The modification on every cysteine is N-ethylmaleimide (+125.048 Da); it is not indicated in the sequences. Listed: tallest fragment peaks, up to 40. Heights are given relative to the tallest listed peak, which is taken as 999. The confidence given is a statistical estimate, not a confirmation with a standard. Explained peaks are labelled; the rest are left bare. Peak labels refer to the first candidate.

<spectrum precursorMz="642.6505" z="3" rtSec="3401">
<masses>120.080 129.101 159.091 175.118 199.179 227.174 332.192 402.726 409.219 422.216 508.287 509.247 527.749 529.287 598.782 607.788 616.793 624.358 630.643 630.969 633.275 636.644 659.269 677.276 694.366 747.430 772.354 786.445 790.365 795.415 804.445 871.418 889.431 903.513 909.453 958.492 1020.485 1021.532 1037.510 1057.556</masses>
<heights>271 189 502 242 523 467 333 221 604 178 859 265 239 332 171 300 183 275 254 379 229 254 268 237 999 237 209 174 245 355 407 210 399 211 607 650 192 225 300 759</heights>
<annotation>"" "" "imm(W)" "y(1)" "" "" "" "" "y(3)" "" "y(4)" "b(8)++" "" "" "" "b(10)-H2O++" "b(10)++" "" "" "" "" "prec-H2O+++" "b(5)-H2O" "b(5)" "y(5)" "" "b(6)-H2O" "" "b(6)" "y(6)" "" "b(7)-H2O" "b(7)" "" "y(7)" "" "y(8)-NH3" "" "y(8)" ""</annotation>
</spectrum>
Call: ESWHHLVQNTWVYAR
Estimated probability: 0.99
Alternative assignments: none in contention
Chemical formula: C89H124N26O23
Theoretical neutral mass: 1924.9333 Da
Precursor error: -1.9 ppm
Intensity explained: 52%
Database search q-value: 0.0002
Neutral mass: 1924.930 Da
Order taken from the database: E1-H5, Y13-A14

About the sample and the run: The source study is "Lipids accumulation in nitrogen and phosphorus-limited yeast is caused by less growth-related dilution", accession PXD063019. The study covers Yarrowia lipolytica and Rhodotorula toruloides. The proteins underwent trypsin digestion. Fragmented by HCD.